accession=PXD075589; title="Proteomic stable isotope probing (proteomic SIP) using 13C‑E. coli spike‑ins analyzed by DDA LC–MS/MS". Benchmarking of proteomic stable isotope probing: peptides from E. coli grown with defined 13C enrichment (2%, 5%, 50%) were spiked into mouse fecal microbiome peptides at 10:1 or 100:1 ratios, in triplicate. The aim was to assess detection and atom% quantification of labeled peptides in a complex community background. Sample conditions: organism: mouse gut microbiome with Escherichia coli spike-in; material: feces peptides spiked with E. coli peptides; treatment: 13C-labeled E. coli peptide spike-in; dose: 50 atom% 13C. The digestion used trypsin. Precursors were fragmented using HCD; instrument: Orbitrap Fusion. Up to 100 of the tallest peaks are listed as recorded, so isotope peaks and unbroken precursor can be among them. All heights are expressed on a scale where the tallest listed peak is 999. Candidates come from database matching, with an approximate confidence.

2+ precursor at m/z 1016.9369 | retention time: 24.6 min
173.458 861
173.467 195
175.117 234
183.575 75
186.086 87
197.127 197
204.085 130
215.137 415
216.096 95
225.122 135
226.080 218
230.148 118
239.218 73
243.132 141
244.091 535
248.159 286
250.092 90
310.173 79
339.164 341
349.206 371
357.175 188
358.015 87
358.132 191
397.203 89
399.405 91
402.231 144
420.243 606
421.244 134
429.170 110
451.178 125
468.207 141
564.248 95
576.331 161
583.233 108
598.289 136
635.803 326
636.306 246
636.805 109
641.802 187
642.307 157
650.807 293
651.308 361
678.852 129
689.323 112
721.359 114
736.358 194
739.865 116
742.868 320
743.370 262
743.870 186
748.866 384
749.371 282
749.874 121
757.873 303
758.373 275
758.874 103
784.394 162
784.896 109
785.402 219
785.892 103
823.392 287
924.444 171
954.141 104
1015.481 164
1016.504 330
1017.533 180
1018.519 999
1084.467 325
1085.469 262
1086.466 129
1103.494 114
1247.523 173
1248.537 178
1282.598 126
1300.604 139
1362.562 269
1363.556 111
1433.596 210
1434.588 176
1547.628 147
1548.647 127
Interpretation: ELNENADYC[Carbamidomethyl]TSC[Carbamidomethyl]GVATTK (99%)
Modifications: carbamidomethylation on C9 and carbamidomethylation on C12
Elemental formula: C81H129N23O34S2
Mass error: +3.9 ppm
Share of listed intensity explained: 37%
Cleavages seen: 14 of 17
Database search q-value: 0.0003
Observed mass: 2031.859 Da
Annotated peaks: y4 (420.243); a2 (215.137); y3 (349.206); b3-H2O (339.164); y10 (1084.467); y8 (823.392); y2 (248.159); y12 (1362.562); y10 M+1 (1085.469); y13 (1433.596); y7 (736.358); internal NEN (358.132); b3 (357.175); y11 M+1 (1248.537); y13 M+1 (1434.588); y11 (1247.523); y9 (924.444); y6 (576.331); y14 (1547.628); y4-H2O (402.231); b4-H2O (468.207); b2 (243.132); b2-H2O (225.122); y4 M+1 (421.244); y10 M+2 (1086.466); y2-H2O (230.148); y12 M+1 (1363.556); internal NENA (429.170); b5-NH3 (583.233)